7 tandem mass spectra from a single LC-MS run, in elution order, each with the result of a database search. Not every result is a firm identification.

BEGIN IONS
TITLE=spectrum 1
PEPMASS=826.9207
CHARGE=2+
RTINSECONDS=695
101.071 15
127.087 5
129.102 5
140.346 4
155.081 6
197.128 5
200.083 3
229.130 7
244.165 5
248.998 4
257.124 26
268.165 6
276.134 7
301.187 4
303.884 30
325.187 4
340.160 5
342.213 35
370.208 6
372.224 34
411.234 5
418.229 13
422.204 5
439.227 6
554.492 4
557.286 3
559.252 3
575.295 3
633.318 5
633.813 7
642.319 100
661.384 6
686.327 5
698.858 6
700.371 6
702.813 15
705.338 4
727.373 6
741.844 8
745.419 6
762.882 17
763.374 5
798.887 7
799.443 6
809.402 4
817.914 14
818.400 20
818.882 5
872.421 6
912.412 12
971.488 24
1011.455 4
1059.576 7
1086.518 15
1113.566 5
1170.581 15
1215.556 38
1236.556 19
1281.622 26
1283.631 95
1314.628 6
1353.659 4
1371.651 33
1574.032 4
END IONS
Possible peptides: no reliable match
Neutral mass: 1651.827 Da
Seems to contain ions of: GPQGVEDGDRPQPSSK (2+), giving 155.081 is b2, 340.160 is b4, 418.229 is y4, 439.227 is b5, 799.443 is y7, 971.488 is y9, 1011.455 is b10, 1086.518 is y10, 1215.556 is y11, 1236.556 is b12, 1314.628 is y12, 1371.651 is y13

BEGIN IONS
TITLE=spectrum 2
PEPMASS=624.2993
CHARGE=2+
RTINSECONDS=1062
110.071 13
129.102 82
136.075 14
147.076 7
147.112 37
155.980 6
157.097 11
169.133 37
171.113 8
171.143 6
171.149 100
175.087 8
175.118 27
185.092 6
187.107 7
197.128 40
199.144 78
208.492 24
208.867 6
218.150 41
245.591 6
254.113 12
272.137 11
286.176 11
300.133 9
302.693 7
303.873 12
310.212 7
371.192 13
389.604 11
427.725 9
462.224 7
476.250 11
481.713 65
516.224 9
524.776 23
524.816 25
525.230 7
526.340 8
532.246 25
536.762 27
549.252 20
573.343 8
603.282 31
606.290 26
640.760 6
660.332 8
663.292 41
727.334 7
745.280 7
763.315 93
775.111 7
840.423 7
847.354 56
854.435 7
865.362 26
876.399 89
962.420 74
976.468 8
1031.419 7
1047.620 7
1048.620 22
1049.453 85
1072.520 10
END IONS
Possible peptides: not identified
Neutral mass: 1246.584 Da

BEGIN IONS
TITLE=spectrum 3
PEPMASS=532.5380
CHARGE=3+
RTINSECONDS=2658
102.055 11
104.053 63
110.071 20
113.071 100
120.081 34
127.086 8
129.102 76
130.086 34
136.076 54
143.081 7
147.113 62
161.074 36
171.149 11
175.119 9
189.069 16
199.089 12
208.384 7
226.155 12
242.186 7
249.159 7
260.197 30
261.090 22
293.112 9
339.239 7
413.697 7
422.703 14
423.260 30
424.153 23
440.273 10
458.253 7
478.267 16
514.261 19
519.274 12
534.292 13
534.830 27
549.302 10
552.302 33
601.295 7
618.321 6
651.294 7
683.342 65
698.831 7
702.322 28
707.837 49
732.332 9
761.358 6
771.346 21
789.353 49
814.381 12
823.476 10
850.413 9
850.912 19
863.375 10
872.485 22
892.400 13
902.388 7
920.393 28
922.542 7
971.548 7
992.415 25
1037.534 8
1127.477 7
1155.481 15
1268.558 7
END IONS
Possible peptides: unidentified
Neutral mass: 1594.592 Da

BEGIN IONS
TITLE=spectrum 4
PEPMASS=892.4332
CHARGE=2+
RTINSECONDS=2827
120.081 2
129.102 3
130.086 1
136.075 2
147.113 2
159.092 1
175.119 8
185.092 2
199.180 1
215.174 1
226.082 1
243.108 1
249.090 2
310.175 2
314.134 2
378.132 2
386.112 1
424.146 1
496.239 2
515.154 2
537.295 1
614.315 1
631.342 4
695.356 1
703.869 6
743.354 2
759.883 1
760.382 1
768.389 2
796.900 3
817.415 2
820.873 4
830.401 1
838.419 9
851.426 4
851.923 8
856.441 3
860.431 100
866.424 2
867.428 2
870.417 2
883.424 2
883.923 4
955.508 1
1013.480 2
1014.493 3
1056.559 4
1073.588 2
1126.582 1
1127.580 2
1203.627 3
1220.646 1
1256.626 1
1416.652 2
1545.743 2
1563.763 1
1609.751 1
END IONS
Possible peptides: {"TM[+15.9949]EWFTVLEHYRR": "99%"}
Modifications: oxidation on M2
Chemical formula: C81H118N22O22S
Taxon: Homo sapiens
Neutral mass: 1782.852 Da
Labelled peaks: 860.431 is p-CH4SO^2+, 175.119 is y1, 703.869 is y10^2+, 631.342 is y4, 883.923 is p-NH3^2+, 1056.559 is y8-NH3, 1203.627 is y9-NH3, 856.441 is y6-NH3, 1545.743 is b12-CH4SO, 768.389 is y11^2+, 883.424 is p-H2O^2+, 378.132 is b3, 249.090 is b2, 743.354 is y5-NH3, 1073.588 is y8, 185.092 is b2-CH4SO, 136.075 is imm. Y, 314.134 is b3-CH4SO, 120.081 is imm. F, 955.508 is y7-NH3, 159.092 is imm. W, 614.315 is y4-NH3, 1220.646 is y9, 1609.751 is b12, 760.382 is y5, 759.883 is y11-NH3^2+, 695.356 is y10-NH3^2+, 537.295 is y8^2+

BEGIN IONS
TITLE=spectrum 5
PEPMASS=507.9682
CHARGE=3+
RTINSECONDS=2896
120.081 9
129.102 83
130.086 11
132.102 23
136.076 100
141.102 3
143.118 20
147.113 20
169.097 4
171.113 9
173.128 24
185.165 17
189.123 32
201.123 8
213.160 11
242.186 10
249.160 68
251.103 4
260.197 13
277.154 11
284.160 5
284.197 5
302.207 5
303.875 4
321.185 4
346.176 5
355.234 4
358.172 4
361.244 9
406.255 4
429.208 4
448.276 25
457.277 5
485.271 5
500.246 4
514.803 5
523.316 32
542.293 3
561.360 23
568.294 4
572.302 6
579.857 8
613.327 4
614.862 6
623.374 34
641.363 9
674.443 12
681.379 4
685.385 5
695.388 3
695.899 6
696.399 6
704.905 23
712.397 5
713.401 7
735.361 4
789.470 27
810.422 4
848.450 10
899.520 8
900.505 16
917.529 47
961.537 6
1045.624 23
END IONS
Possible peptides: {"LYSLKQDLLSTLK": "99%"}
Modifications: none
Chemical formula: C70H120N16O21
Taxon: Homo sapiens
Neutral mass: 1520.883 Da
Labelled peaks: 136.076 is imm. Y, 129.102 is y1-H2O, 249.160 is a2, 917.529 is y8, 623.374 is y11^2+, 523.316 is y9^2+, 789.470 is y7, 448.276 is y4, 173.128 is SL-CO internal, 561.360 is y5, 1045.624 is y9, 704.905 is y12^2+, 147.113 is y1, 900.505 is y8-NH3, 260.197 is y2, 674.443 is y6, 130.086 is y1-NH3, 277.154 is b2, 848.450 is b7, 242.186 is y2-H2O, 361.244 is y3, 899.520 is y8-H2O, 579.857 is y10^2+, 201.123 is SL internal, 614.862 is y11-NH3^2+, 696.399 is y12-H2O^2+ 13C, 695.899 is y12-H2O^2+, 961.537 is b8, 457.277 is SLKQ internal, 514.803 is y9-NH3^2+, 346.176 is b3-H2O, 485.271 is LKQD internal, 251.103 is YS internal

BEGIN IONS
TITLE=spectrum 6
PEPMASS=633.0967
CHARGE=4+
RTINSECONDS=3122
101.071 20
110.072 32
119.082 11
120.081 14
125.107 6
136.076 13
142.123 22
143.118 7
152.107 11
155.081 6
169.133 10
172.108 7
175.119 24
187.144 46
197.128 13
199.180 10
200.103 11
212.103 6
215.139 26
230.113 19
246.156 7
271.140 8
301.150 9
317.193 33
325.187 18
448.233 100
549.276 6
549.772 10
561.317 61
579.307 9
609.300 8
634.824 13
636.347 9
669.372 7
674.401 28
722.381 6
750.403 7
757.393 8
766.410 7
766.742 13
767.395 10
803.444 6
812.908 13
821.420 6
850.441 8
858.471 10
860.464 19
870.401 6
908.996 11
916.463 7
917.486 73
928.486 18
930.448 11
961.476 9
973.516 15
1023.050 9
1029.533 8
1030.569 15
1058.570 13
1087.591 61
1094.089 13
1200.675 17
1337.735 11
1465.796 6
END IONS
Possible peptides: {"LTQAAVETHLQHLGIGGELIMAAR": "99%"}
Modifications: none
Chemical formula: C110H185N33O33S
Taxon: Homo sapiens
Neutral mass: 2528.358 Da
Labelled peaks: 448.233 is y4, 917.486 is y9, 561.317 is y5, 1087.591 is y11, 187.144 is a2, 317.193 is y3, 110.072 is imm. H, 674.401 is y6, 215.139 is b2, 175.119 is y1, 101.071 is imm. Q, 860.464 is y8, 230.113 is TQ internal, 325.187 is b3-H2O, 928.486 is b18^2+, 1200.675 is y12, 973.516 is y18^2+, 1030.569 is y10, 1058.570 is y20^2+, 197.128 is b2-H2O, 1094.089 is y21^2+, 908.996 is y17^2+, 1337.735 is y13, 200.103 is QA internal, 858.471 is y16^2+, 1023.050 is y19^2+, 301.150 is TQA internal, 271.140 is QAA internal, 172.108 is QA-CO internal, 669.372 is y13^2+, 750.403 is b14^2+, 246.156 is y2, 1465.796 is y14, 803.444 is y7, 212.103 is TQ-H2O internal

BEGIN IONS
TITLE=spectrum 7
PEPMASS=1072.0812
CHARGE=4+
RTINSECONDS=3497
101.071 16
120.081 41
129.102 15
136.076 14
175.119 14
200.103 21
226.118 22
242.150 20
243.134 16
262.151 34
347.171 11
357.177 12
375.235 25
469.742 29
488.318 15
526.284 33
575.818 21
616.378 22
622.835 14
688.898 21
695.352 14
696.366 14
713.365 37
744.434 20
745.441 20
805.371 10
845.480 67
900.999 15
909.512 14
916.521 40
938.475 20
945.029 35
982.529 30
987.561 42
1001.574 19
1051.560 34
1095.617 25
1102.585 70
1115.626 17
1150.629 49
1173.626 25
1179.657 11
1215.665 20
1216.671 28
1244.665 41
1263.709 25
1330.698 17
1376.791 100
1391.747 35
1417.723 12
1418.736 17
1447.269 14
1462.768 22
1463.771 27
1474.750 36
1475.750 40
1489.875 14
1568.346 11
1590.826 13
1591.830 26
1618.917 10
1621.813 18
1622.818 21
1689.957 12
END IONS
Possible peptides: unidentified
Neutral mass: 4284.296 Da

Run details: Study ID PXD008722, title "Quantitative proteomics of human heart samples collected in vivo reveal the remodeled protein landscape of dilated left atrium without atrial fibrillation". The sample was prepared from Homo sapiens. The protein sample was treated with trypsin for digestion. Instrument used: Q Exactive. Fragmentation used: HCD.